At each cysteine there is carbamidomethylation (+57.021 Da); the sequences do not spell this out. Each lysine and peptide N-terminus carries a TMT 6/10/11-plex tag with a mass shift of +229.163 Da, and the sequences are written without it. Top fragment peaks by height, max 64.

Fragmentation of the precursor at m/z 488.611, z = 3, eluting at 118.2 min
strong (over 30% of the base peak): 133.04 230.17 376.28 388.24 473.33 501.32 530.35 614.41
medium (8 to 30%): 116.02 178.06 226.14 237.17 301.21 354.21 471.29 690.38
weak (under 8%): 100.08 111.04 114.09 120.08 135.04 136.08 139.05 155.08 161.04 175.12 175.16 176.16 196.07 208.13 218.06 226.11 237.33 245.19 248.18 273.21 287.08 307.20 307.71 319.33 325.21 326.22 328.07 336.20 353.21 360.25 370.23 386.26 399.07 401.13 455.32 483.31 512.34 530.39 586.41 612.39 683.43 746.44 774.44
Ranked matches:
1. ASLLCCGPK: 0.99
Modified residues: only the fixed ones
Formula: C57[13C]8H112N14[15N]2O17S2
Calculated mass: 1462.8042 Da
Share of listed intensity explained: 77%
Source protein: Ribonuclease kappa (Rnasek, Q8K3C0)
Residues: 2-10
Order not shown by the fragments: none
Matched peaks: 376.28 (y1 +K), 473.33 (y2 +P), 237.17 (y2²⁺), 530.35 (y3 +G), 690.38 (y4 +C), 301.21 (b1 +A), 388.24 (b2 +S), 501.32 (b3 +L), 614.41 (b4 +L), 774.44 (b5 +C), 455.32 (y2-H2O), 512.34 (y3-H2O), 370.23 (b2-H2O), 483.31 (b3-H2O), 273.21 (a1), 360.25 (a2), 586.41 (a4), 746.44 (a5), 155.08 (int GP), 218.06 (int CG), 133.04 (imm. C(cam)), 230.17 (intact tag)

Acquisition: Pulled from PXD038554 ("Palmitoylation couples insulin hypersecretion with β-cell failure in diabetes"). Sample species: Mus musculus. Islet lysates blocked with MMTS, palmitoylated proteins captured on thiopropyl-sepharose with hydroxylamine cleavage (acyl-RAC), trypsin digested, TMT10plex labelled, nano-LC-MS/MS on Q Exactive HF. Recorded for this sample: material: pancreatic islets; extract: acyl-RAC palmitoylated protein enrichment. The digestion used trypsin. MS used: Q Exactive HF.